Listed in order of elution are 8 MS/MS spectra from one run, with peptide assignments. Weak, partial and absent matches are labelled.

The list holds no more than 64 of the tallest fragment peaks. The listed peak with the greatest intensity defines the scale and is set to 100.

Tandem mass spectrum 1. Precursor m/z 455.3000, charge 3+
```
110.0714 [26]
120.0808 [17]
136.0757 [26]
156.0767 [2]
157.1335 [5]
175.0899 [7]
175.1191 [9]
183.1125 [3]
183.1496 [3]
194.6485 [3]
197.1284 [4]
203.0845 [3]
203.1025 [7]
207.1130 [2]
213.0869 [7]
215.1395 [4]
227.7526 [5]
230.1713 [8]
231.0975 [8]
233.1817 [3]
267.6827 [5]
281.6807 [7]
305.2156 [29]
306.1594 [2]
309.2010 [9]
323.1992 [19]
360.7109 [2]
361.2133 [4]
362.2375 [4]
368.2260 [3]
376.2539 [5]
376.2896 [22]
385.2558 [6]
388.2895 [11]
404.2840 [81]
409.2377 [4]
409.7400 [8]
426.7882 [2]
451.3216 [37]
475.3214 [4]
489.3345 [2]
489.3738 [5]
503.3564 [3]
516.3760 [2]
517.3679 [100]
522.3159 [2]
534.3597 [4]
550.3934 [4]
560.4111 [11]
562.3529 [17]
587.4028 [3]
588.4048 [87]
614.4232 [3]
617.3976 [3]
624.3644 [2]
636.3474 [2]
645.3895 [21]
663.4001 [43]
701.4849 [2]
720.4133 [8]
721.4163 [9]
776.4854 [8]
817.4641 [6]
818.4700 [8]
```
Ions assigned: [(213.0869, "internal ET(-h2o)"), (267.6827, "y2++"), (305.2156, "tag ion"), (323.1992, "y3-H2O++"), (376.2896, "a1"), (404.2840, "b1"), (451.3216, "y1"), (489.3738, "a2"), (517.3679, "b2"), (534.3597, "y2"), (560.4111, "a3"), (588.4048, "b3"), (645.3895, "y3-H2O"), (663.4001, "y3"), (701.4849, "b4"), (776.4854, "y4")]
Candidates, best first:
1. (tmtpro)-VLAIET(-h2o)K(tmtpro) (highly likely)
Intensity explained: 63% | Cleavages seen: 6 of 6 | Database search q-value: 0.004 | Order taken from the database: none

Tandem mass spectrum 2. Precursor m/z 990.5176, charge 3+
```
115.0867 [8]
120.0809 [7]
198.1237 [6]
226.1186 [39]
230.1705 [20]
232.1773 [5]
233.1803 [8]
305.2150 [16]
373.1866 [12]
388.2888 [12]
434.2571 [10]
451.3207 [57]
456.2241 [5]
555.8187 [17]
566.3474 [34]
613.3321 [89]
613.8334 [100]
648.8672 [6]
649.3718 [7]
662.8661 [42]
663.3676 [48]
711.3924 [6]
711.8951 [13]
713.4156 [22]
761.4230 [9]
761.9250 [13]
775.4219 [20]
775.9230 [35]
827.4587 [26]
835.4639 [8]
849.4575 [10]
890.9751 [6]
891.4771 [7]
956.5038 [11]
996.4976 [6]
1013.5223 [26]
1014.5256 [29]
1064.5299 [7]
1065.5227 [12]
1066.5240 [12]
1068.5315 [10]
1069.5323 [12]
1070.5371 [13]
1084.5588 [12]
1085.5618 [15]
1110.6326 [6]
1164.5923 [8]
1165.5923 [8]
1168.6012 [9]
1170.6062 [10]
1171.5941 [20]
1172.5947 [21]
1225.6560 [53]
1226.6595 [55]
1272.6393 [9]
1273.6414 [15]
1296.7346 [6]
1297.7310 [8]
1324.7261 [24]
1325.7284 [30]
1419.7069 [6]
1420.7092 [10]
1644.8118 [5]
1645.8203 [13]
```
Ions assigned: [(120.0809, "immonium F"), (198.1237, "internal PQ-CO"), (226.1186, "internal PQ"), (305.2150, "tag ion"), (373.1866, "internal PQF"), (434.2571, "b1"), (451.3207, "y1"), (555.8187, "b4++"), (566.3474, "y2"), (613.3321, "b5++"), (613.8334, "b5++ 13C"), (662.8661, "b6++"), (663.3676, "b6++ 13C"), (711.3924, "b7++"), (711.8951, "b7++ 13C"), (713.4156, "y3"), (775.4219, "b8++"), (775.9230, "b8++ 13C"), (827.4587, "y4"), (890.9751, "b10-NH3++"), (891.4771, "b10-NH3++ 13C"), (956.5038, "y5"), (996.4976, "y6-NH3"), (1013.5223, "y6"), (1014.5256, "y6 13C"), (1084.5588, "y7"), (1085.5618, "y7 13C"), (1110.6326, "b4"), (1171.5941, "y8"), (1172.5947, "y8 13C"), (1225.6560, "b5"), (1226.6595, "b5 13C"), (1272.6393, "y9"), (1273.6414, "y9 13C"), (1296.7346, "a6"), (1297.7310, "a6 13C"), (1324.7261, "b6"), (1325.7284, "b6 13C"), (1419.7069, "y10"), (1420.7092, "y10 13C"), (1644.8118, "y12"), (1645.8203, "y12 13C")]
Candidates, best first:
1. (tmtpro)-EK(tmtpro)EDDVPQFTSAGENFDK(tmtpro) via the M+1 peak (highly likely)
Intensity explained: 83% | Cleavages seen: 15 of 17 | Order taken from the database: K2-D4

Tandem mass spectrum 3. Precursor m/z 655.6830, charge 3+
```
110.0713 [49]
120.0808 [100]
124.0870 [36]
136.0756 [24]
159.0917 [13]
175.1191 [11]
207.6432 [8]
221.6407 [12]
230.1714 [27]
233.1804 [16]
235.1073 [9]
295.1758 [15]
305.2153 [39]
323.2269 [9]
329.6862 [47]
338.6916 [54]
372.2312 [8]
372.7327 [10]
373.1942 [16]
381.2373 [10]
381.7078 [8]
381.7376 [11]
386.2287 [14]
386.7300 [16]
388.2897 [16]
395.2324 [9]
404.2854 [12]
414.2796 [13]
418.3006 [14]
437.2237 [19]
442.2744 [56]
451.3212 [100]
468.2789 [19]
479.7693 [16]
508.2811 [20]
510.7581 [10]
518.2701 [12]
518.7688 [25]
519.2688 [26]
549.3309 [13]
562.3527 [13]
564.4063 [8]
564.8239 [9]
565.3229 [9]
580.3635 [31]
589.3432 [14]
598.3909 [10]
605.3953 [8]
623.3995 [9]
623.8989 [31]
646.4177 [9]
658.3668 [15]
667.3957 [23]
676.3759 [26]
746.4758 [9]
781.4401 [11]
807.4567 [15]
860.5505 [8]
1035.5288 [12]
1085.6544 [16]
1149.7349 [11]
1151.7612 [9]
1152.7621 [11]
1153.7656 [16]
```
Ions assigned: [(110.0713, "immonium H"), (120.0808, "immonium F"), (221.6407, "b1++"), (235.1073, "internal FS"), (295.1758, "b2++"), (305.2153, "tag ion"), (329.6862, "b3-H2O++"), (338.6916, "b3++"), (386.2287, "b4-H2O++"), (386.7300, "b4-H2O++ 13C"), (395.2324, "b4++"), (414.2796, "a1"), (442.2744, "b1"), (451.3212, "y1"), (518.2701, "b6++"), (518.7688, "b6++ 13C"), (519.2688, "b6++ 13C2"), (562.3527, "y2-H2O"), (580.3635, "y2"), (589.3432, "b2"), (658.3668, "b3-H2O"), (667.3957, "y3"), (676.3759, "b3"), (781.4401, "y4"), (1035.5288, "b6")]
Candidates, best first:
1. (tmtpro)-HFSIMDFNSEK(tmtpro) via the M+2 peak (almost certain)
Intensity explained: 58% | Cleavages seen: 9 of 10 | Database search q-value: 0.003 | Order taken from the database: M5-D6

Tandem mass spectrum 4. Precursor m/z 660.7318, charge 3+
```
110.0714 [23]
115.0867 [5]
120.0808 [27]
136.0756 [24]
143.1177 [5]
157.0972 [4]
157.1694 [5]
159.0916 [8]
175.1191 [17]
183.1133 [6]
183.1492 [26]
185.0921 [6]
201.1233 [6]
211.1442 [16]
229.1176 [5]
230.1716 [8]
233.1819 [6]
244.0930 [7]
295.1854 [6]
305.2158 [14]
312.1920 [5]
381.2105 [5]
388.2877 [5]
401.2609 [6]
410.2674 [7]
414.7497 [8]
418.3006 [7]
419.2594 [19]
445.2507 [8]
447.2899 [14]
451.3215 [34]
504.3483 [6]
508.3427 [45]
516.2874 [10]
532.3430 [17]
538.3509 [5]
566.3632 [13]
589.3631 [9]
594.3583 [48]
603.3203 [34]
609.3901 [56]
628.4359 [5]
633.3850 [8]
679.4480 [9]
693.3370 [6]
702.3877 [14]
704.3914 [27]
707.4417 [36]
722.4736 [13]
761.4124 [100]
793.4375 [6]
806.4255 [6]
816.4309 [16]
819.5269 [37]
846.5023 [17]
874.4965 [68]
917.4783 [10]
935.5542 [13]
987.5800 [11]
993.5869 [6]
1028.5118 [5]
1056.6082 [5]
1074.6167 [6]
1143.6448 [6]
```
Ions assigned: [(157.0972, "internal SP-CO"), (183.1133, "internal IS-H2O"), (183.1492, "internal PL-CO"), (185.0921, "internal SP"), (201.1233, "internal IS"), (211.1442, "internal PL"), (305.2158, "tag ion"), (312.1920, "internal PLT"), (401.2609, "y5-H2O++"), (410.2674, "y5++"), (419.2594, "b1"), (451.3215, "y1"), (504.3483, "a2"), (508.3427, "y2"), (532.3430, "b2"), (589.3631, "b3"), (609.3901, "y3"), (704.3914, "b4"), (722.4736, "y4"), (761.4124, "b5"), (819.5269, "y5"), (846.5023, "a6"), (874.4965, "b6"), (987.5800, "b7"), (993.5869, "y7"), (1056.6082, "b8-H2O"), (1074.6167, "b8"), (1143.6448, "b9-H2O")]
Candidates, best first:
1. (tmtpro)-NIGN(deam)GIISSPLTGK(tmtpro) (highly likely)
Intensity explained: 57% | Cleavages seen: 13 of 13 | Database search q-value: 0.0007 | Order taken from the database: none

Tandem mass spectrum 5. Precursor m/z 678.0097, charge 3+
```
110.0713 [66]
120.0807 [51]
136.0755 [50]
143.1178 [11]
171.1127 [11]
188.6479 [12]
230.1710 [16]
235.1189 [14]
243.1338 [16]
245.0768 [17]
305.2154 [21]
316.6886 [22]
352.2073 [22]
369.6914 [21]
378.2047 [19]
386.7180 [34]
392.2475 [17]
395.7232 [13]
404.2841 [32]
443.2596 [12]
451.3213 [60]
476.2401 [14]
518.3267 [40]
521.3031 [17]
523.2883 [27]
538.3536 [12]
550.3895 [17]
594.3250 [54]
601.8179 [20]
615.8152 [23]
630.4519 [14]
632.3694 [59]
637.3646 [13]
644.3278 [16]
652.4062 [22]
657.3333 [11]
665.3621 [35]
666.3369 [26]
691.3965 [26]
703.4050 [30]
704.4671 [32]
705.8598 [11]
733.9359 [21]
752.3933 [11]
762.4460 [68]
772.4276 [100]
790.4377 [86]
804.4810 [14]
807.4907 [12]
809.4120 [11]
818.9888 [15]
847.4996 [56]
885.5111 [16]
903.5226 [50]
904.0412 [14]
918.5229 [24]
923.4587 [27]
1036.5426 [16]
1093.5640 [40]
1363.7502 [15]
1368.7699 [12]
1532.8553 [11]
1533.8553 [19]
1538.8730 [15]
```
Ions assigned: [(110.0713, "immonium H"), (120.0807, "immonium F"), (243.1338, "y2-H2O"), (305.2154, "tag ion"), (392.2475, "b1"), (523.2883, "b2"), (594.3250, "b3"), (615.8152, "b10++"), (637.3646, "a4"), (657.3333, "b11++"), (665.3621, "b4"), (705.8598, "b12++"), (752.3933, "b5"), (809.4120, "b6"), (923.4587, "b7"), (1036.5426, "b8"), (1093.5640, "b9")]
Candidates, best first:
1. (tmtpro)-SMAASGNLGHT(-h2o)PFVDEL (highly likely)
Intensity explained: 26% | Cleavages seen: 12 of 16 | Order taken from the database: F13-L17

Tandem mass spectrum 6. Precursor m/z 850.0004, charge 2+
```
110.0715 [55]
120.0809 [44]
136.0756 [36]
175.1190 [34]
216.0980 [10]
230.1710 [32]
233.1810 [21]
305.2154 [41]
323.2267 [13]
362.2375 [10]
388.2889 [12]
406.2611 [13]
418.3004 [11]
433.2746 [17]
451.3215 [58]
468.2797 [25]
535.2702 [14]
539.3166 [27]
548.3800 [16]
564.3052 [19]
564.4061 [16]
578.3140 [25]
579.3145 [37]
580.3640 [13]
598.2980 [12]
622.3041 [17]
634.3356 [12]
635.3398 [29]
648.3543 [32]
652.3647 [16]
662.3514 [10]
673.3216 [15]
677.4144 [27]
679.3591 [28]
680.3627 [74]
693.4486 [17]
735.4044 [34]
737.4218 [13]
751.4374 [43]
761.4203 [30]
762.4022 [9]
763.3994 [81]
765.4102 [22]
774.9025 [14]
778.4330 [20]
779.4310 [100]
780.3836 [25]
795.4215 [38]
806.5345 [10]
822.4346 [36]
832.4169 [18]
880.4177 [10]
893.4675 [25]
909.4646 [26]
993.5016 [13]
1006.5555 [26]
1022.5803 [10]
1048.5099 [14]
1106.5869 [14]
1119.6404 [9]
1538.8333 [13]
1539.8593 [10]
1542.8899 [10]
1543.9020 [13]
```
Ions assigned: [(305.2154, "tag ion"), (433.2746, "b1"), (451.3215, "y1"), (580.3640, "y2"), (693.4486, "y3"), (780.3836, "b3"), (806.5345, "y4"), (893.4675, "b4"), (1006.5555, "b5"), (1119.6404, "b6")]
Candidates, best first:
1. (tmtpro)-QW(diox)ELLLEK(tmtpro) (about even)

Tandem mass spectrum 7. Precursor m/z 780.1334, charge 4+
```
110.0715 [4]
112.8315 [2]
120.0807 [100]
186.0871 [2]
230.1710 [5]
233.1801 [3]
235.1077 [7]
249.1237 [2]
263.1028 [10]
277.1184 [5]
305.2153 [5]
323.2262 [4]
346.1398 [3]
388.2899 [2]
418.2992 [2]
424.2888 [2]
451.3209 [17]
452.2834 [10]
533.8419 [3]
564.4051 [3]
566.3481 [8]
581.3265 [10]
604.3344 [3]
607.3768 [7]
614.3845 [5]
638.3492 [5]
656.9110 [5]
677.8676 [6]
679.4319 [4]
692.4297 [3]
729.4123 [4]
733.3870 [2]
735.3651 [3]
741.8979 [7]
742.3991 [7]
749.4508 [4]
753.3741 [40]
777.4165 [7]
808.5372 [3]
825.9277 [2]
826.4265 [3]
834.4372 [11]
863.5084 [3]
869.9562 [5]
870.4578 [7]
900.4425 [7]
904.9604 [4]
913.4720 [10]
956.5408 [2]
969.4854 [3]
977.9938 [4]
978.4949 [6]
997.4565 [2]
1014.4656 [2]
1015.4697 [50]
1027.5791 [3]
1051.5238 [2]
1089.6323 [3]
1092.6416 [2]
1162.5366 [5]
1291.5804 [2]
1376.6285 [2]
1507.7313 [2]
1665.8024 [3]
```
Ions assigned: [(120.0807, "immonium F"), (186.0871, "internal AN"), (235.1077, "internal DF-CO"), (249.1237, "internal FE-CO"), (263.1028, "internal DF"), (277.1184, "internal FE"), (305.2153, "tag ion"), (424.2888, "a1"), (451.3209, "y1"), (452.2834, "b1"), (566.3481, "y2"), (581.3265, "b2"), (604.3344, "y7++"), (638.3492, "b3"), (677.8676, "y8++"), (679.4319, "y3"), (733.3870, "y9-NH3++"), (735.3651, "b4-H2O"), (741.8979, "y9++"), (742.3991, "y9++ 13C"), (753.3741, "b4"), (777.4165, "y10++"), (825.9277, "y11-NH3++"), (826.4265, "y11-NH3++ 13C"), (834.4372, "y11++"), (869.9562, "y12++"), (870.4578, "y12++ 13C"), (900.4425, "b5"), (904.9604, "y13-NH3++"), (913.4720, "y13++"), (969.4854, "y14-NH3++"), (977.9938, "y14++"), (978.4949, "y14++ 13C"), (997.4565, "b6-H2O"), (1015.4697, "b6"), (1051.5238, "y15++"), (1162.5366, "b7"), (1291.5804, "b8")]
Candidates, best first:
1. (tmtpro)-FEGDFDFESANAQFNREELDK(tmtpro) via the M+1 peak (almost certain)
Intensity explained: 82% | Cleavages seen: 17 of 20 | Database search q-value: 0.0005 | Order taken from the database: N15-E18

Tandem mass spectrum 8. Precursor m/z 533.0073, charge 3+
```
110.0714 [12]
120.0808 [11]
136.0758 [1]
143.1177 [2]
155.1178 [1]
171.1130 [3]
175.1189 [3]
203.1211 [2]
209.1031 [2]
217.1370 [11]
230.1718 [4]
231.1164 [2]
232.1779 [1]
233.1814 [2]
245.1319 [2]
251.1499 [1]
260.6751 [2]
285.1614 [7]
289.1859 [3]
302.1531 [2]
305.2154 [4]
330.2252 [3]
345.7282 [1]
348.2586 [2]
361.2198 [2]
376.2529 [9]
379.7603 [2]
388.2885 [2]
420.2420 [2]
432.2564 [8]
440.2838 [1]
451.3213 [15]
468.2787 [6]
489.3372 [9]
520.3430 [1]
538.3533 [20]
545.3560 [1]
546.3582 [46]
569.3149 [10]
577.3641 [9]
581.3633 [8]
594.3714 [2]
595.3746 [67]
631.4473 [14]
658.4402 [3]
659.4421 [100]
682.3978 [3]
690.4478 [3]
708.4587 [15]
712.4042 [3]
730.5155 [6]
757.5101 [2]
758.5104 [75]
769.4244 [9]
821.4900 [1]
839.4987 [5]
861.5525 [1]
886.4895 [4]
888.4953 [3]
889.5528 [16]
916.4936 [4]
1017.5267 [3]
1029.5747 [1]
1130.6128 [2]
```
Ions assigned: [(143.1177, "internal LG-CO"), (171.1130, "internal LG"), (203.1211, "internal VM-CO"), (217.1370, "internal ML-CO"), (231.1164, "internal VM"), (245.1319, "internal ML"), (260.6751, "y2-H2O++"), (289.1859, "y3-H2O++"), (302.1531, "internal MLG"), (305.2154, "tag ion"), (345.7282, "y4-H2O++"), (348.2586, "a1"), (376.2529, "b1"), (451.3213, "y1"), (489.3372, "b2"), (520.3430, "y2-H2O"), (538.3533, "y2"), (546.3582, "b3"), (577.3641, "y3-H2O"), (595.3746, "y3"), (631.4473, "a4"), (659.4421, "b4"), (690.4478, "y4-H2O"), (708.4587, "y4"), (730.5155, "a5"), (758.5104, "b5"), (821.4900, "y5-H2O"), (839.4987, "y5"), (861.5525, "a6"), (889.5528, "b6")]
Candidates, best first:
1. (tmtpro)-ALGLVMLGSK(tmtpro) (almost certain)
Intensity explained: 78% | Cleavages seen: 9 of 9 | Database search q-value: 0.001 | Cleavage: one end was not made by the enzyme | Order taken from the database: none

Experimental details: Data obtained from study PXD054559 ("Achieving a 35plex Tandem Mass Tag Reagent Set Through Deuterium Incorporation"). The sample was obtained from Homo sapiens. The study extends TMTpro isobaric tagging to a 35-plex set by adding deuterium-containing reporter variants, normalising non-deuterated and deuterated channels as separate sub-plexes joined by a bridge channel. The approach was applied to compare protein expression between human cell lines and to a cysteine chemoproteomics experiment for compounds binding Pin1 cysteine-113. Recorded for this sample: material: cells. Proteins were subjected to digestion with trypsin. Fragmented using HCD.